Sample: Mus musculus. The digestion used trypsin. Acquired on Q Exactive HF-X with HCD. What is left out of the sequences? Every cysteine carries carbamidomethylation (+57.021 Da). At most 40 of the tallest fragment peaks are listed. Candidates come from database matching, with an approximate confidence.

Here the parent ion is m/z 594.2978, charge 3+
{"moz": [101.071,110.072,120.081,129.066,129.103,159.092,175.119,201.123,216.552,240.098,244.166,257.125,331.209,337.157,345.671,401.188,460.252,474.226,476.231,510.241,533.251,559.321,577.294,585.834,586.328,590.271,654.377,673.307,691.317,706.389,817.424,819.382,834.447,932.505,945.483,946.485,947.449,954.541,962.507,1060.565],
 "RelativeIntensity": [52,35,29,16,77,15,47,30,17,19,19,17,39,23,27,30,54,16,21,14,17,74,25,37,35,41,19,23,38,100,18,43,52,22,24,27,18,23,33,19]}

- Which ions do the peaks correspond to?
  y1 +R = 175.119 | y3 +GV = 331.209 | y4 +E = 460.252 | y5 +V = 559.321 | y6 +F = 706.389 | y7 +Q = 834.447 | y8 +Q = 962.507 | b4 = 476.231 | b5 +G = 533.251 | b6 +G = 590.271 | b7 +T = 691.317 | b8 +Q = 819.382 | b9^2+ +Q = 474.226 | y7-17 = 817.424 | y8-17 = 945.483 | b7-18 = 673.307 | b7-18^2+ = 337.157 | b8-18^2+ = 401.188 | int(QQ) = 257.125 | immonium Q = 101.071 | immonium F = 120.081 | y8-17 13C = 946.485

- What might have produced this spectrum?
  RTSMGGTQQQFVEGVR
Est. probability: 99%

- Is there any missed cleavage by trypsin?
  Missed after R1; count 1.

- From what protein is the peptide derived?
  Catenin beta-1 (Ctnnb1, Q02248), residues 550 to 565.